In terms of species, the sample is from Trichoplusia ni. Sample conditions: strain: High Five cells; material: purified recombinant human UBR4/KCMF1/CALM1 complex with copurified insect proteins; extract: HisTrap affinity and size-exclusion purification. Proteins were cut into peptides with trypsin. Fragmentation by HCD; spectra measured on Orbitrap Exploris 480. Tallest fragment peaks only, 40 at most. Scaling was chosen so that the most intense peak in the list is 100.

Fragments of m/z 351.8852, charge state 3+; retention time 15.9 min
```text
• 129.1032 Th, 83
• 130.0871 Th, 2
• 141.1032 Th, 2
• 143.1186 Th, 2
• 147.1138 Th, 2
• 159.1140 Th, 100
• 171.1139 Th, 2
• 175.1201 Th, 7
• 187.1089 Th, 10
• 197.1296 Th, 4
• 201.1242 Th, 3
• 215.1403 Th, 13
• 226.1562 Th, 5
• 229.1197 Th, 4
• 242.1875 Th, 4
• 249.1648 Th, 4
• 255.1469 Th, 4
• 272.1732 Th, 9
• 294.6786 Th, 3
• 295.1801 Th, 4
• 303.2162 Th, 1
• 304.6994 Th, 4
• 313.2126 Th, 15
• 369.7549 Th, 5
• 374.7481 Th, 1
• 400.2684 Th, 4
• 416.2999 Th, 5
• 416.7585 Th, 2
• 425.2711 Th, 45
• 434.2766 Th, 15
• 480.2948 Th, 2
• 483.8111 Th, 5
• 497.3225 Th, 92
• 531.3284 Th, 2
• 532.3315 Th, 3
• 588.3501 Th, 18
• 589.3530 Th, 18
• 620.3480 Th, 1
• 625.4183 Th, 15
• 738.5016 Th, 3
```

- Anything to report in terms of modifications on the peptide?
  Nope.

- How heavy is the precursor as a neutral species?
  The value is 1052.634 Da, the product of (m/z − 1.00728) and 3.

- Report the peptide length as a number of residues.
  9 amino acid residues.

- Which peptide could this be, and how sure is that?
  SVEIKPKPR (high, 99%)

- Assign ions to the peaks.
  [(159.11, "a2"), (497.32, "y4"), (425.27, "y7-18^2"), (313.21, "y5^2"), (434.28, "y7^2"), (625.42, "y5"), (187.11, "b2"), (272.17, "y2"), (175.12, "y1"), (369.75, "y6^2"), (226.16, "internal KP"), (483.81, "y8^2"), (249.16, "y4^2"), (255.15, "y2-17"), (400.27, "y3"), (242.19, "internal IK"), (229.12, "internal VE"), (304.70, "y5-17^2"), (201.12, "internal VE-28"), (738.50, "y6"), (480.29, "y4-17")]